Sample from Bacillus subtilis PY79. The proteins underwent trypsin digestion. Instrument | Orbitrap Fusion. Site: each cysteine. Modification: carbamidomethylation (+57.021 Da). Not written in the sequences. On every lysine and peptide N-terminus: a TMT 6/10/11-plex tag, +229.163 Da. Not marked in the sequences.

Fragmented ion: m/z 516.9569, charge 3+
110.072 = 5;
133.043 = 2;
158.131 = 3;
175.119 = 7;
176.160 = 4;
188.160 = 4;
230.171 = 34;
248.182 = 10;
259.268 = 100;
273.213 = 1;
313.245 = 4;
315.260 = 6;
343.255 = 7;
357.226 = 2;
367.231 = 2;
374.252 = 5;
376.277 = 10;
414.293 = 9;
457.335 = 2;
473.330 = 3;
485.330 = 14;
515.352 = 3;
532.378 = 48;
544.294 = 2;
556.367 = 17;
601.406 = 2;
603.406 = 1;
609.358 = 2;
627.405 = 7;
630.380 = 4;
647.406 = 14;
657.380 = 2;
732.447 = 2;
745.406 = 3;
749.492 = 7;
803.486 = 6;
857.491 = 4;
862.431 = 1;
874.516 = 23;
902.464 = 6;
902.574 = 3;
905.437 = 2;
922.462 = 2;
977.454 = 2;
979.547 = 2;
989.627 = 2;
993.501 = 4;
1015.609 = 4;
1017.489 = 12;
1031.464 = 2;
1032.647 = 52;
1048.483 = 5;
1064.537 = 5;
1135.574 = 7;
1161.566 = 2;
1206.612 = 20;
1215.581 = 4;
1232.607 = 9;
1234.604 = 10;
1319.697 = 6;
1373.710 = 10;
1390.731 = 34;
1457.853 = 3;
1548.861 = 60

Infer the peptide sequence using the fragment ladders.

The 3+ precursor at m/z 516.9569 corresponds to a neutral mass of 1547.849 Da.

y series, read from the C-terminus, beginning at water plus a proton (19.018):
y1 175.119: +156.101 = R
y2 532.378: +357.259 = K(+229.16)
y3 647.406: +115.028 = D
y5 922.462: +275.056 = perhaps C(+57.02) + D (order unknown)
y6 993.501: +71.039 = A
y7 1064.537: +71.036 = A
y8 1135.574: +71.037 = A
y9 1206.612: +71.038 = A
Intact peptide (MH+) less the final y ion: 342.24 = L/I with the terminal +229.16

b ladder from the N-terminus, baseline proton = 1.007:
b1 343.255: +342.248 = L/I with the terminal +229.16
b2 414.293: +71.038 = A
b3 485.330: +71.037 = A
b4 556.367: +71.037 = A
b5 627.405: +71.038 = A
b7 902.464: +275.059 = perhaps C(+57.02) + D (order unknown)
b8 1017.489: +115.025 = D
End of the b ladder to MH+ - H2O: 513.36 = perhaps K(+229.16) + R (order unknown)

Together the steps give LAAAA{275.059}DKR, with each open stretch written as its mass. Leu and Ile weigh the same, so both are written L.

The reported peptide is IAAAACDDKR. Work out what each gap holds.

275.059 Da is C[Carbamidomethyl]D, whose residues add up to 275.058.
Calculated mass 1547.850 Da; observed 1547.849 Da.

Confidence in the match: high
Annotated peaks: 175.12 [y1] | 532.38 [y2] | 647.41 [y3] | 922.46 [y5] | 993.50 [y6] | 1064.54 [y7] | 1135.57 [y8] | 1206.61 [y9] | 343.26 [b1] | 414.29 [b2] | 485.33 [b3] | 556.37 [b4] | 627.41 [b5] | 902.46 [b7] | 1017.49 [b8] | 515.35 [y2-NH3] | 630.38 [y3-NH3] | 745.41 [y4-NH3] | 905.44 [y5-NH3] | 315.26 [a1] | 457.34 [a3] | 1548.86 [precursor] | 133.04 [imm. C(cam)] | 230.17 [tag ion]